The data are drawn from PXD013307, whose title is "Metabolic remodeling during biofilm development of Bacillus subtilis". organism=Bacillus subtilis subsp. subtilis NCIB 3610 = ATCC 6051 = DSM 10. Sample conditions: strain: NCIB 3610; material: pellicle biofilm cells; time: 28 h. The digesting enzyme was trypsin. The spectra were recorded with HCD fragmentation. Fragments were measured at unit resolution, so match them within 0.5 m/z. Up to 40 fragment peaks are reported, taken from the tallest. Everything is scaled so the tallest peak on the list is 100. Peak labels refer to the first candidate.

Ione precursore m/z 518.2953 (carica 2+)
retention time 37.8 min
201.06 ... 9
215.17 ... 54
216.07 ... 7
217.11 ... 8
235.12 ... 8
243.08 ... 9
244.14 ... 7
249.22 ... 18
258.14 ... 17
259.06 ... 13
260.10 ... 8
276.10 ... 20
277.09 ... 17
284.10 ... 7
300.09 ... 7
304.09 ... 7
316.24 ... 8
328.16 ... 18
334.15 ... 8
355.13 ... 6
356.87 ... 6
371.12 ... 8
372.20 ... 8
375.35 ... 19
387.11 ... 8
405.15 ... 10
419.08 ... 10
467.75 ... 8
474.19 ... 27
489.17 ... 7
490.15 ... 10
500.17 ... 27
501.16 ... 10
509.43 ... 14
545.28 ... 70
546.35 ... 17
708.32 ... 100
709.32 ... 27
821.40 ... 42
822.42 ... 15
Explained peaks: 276.10 y2+ | 474.19 y4+ | 545.28 y5+ | 708.32 y6+ | 355.13 y6++ | 821.40 y7+ | 215.17 b2+ | 328.16 b3+ | 258.14 y2-H2O+ | 300.09 a3+ | 509.43 parent-H2O++ | 546.35 y5+ isotope | 709.32 y6+ isotope | 822.42 y7+ isotope
Top hit: DVIYAVVTR (prob. 99%)
Chemical formula: C47H78N12O14; Monoisotopic mass: 1034.5760 Da; Intensity explained: 62%; Protein's organism: Bacillus subtilis; Measured neutral mass: 1034.576 Da